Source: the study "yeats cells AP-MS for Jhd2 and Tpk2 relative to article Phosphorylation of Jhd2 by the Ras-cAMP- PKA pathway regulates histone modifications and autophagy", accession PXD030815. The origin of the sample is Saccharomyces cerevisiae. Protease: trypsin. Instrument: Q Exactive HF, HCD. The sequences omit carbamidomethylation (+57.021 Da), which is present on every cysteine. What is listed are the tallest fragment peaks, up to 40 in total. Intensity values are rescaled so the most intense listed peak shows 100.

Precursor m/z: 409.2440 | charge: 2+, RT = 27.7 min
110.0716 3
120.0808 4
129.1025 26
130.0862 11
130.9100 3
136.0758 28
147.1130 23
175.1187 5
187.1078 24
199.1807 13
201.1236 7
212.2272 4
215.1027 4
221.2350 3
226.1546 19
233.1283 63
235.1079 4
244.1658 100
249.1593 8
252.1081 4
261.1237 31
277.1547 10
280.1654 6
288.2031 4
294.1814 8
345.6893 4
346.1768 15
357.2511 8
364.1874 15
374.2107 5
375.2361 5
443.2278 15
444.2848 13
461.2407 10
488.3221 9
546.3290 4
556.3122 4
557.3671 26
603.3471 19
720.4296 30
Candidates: {"PYISLPK": 0.99}
Mods: none | Mass error: -1.3 ppm | Bonds covered: 6 of 6 | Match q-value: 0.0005 | Protein match: Small ribosomal subunit protein eS4B (RPS4B, P0CX36) | Location: 234-240 | Order not fixed by the main ion series: none
Peak labels: 129.1025 = y1-18, 130.0862 = y1-17, 136.0758 = Imm-Y, 147.1130 = y1, 201.1236 = internal IS, 226.1546 = y2-18, 233.1283 = a2, 244.1658 = y2, 249.1593 = internal YI-28, 261.1237 = b2, 277.1547 = internal YI, 346.1768 = internal YIS-18, 357.2511 = y3, 364.1874 = internal YIS, 374.2107 = b3, 443.2278 = b4-18, 444.2848 = y4, 461.2407 = b4, 556.3122 = b5-18, 557.3671 = y5, 720.4296 = y6